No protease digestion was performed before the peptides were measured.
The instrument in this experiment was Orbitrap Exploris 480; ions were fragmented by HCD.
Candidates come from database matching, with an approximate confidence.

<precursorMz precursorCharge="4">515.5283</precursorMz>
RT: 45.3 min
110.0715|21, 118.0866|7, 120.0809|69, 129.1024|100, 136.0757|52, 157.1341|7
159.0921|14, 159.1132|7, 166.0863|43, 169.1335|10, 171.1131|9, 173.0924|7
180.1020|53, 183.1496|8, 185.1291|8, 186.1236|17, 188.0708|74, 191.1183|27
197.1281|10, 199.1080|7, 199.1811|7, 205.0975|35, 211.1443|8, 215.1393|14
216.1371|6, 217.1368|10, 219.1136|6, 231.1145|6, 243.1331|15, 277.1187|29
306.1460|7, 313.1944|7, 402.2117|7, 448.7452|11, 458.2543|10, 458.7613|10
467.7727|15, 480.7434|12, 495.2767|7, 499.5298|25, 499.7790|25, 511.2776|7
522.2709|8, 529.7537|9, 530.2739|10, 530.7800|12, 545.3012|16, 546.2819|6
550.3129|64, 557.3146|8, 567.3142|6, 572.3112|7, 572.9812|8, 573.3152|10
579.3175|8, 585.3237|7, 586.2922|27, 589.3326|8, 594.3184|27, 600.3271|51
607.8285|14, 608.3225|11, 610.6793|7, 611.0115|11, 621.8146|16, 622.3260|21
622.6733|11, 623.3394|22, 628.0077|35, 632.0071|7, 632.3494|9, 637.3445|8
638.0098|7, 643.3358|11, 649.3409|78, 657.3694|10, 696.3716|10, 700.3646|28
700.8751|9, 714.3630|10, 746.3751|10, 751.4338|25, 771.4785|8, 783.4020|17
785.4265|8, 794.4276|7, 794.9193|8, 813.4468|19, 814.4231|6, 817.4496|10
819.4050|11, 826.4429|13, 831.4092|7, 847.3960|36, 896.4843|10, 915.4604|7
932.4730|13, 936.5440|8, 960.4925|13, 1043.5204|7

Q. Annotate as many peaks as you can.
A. 166.0863 (y1) | 623.3394 (y5) | 751.4338 (y6) | 936.5440 (y8) | 550.3129 (y9(2+)) | 607.8285 (y10(2+)) | 700.8751 (y12(2+)) | 557.3146 (y14(3+)) | 600.3271 (y15(3+)) | 649.3409 (y16(3+)) | 960.4925 (b8) | 480.7434 (b8(2+)) | 826.4429 (b14(2+)) | 632.0071 (b16(3+)) | 277.1187 (y2-H2O) | 197.1281 (b2-CH4SO) | 896.4843 (b8-CH4SO) | 817.4496 (b14-H2O(2+)) | 499.5298 (precursor-CH4SO(4+)) | 511.2776 (precursor-NH3(4+)) | 120.0809 (F immonium) | 136.0757 (Y immonium) | 499.7790 (precursor-CH4SO(4+) isotope)

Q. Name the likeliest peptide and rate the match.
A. LM(ox)ERLSVDYGKKSKLEF
Posterior probability: 99%